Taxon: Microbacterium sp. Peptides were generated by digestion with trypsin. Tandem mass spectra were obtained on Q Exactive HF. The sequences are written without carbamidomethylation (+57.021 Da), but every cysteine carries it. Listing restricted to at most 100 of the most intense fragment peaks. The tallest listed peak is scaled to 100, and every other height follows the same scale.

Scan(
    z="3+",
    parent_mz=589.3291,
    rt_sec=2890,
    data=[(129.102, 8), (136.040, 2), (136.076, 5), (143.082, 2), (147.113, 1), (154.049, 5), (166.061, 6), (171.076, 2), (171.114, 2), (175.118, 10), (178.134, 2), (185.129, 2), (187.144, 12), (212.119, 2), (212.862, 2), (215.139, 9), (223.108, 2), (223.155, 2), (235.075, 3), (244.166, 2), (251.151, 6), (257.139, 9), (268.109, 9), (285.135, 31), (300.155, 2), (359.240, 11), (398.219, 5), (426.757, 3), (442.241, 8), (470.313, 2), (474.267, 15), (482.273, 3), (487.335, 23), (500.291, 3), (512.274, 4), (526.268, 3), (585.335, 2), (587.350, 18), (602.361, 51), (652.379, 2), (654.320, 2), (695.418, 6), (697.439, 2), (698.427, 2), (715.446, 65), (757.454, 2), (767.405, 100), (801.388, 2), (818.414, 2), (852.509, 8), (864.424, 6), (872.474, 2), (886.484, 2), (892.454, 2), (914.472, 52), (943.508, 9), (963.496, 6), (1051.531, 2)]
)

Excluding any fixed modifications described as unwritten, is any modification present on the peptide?
None.

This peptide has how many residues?
Length: 15 residues.

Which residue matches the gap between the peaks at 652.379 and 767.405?
Taking the difference yields 115.026, in agreement with aspartate (D), residue mass 115.027.

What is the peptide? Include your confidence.
IGDRPIDFHLDALRK
Confidence: secure, 99%

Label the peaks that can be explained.
- 129.102: y1-H2O
- 147.113: y1
- 171.114: b2
- 185.129: int. AL
- 223.155: int. HL-CO
- 251.151: int. HL
- 257.139: int. FH-CO
- 285.135: int. FH
- 300.155: int. LDA
- 398.219: int. FHL
- 426.757: y7²⁺
- 442.241: b4
- 470.313: y4-NH3
- 482.273: int. DRPI
- 487.335: y4
- 500.291: y8²⁺
- 526.268: b9²⁺
- 585.335: y5-NH3
- 602.361: y5
- 652.379: b6
- 697.439: y6-H2O
- 715.446: y6
- 767.405: b7
- 852.509: y7
- 886.484: a8
- 914.472: b8
- 1051.531: b9

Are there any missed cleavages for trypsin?
Yes, 1; the enzyme did not cut after R14.

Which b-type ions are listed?
b2, b4, b6, b7, b8 and b9.

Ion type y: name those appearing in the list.
y1, y4, y5, y6, y7 and y8.